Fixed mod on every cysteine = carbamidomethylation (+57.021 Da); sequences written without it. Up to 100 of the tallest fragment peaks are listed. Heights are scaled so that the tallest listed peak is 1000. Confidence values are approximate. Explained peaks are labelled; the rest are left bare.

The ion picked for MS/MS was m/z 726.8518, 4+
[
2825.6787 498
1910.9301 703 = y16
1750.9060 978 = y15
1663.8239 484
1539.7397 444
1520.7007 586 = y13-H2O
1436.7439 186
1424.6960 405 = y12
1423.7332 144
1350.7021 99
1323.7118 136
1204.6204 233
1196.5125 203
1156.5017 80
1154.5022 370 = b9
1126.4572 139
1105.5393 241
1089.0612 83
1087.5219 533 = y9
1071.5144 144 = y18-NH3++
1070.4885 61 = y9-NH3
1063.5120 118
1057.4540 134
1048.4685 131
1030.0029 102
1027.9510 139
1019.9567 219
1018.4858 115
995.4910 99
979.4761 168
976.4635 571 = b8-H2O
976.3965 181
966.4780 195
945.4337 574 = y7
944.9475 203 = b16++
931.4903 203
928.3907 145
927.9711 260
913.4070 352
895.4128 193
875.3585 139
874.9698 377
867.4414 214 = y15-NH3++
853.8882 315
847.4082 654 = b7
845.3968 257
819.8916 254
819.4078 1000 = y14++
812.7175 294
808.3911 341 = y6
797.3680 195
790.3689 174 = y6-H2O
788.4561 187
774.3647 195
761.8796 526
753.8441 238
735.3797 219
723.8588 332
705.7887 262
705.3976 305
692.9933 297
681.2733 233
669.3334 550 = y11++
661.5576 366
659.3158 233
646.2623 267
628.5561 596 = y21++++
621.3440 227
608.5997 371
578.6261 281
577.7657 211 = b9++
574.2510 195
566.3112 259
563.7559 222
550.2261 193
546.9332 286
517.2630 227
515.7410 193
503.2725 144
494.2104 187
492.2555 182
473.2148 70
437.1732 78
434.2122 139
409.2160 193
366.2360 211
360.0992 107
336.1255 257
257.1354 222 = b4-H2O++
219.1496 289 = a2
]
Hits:
- FVFHNTTFCIVNSHLAAHVEEFER	90%
Monoisotopic mass: 2903.3813 Da
Intensity explained: 38%
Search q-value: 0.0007
Source protein: Inositol polyphosphate 5-phosphatase OCRL (Ocrl, Q6NVF0)
Residues: 361-384
Taxon: Mus musculus
Measured neutral mass: 2903.378 Da

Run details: In terms of species, the sample is from Mus musculus. The study asks how loss of the transmembrane protein TMEM232 causes immotile, malformed sperm and male infertility in mice. Sperm from caudal epididymides of three Tmem232 knockout and three wild-type adult mice were compared by TMT-labelled quantitative proteomics. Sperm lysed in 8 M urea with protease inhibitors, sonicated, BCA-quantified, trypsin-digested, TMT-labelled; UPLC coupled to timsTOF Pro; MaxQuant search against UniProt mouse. The sample: material: sperm from caudal epididymis; time: 8 weeks old; multiplexed genotypes: Tmem232 knockout and wild type. Peptides were produced with trypsin as the protease. Run on timsTOF Pro. These are deconvoluted peaks, so an ion of higher charge, the precursor included, can appear at its 1+ m/z.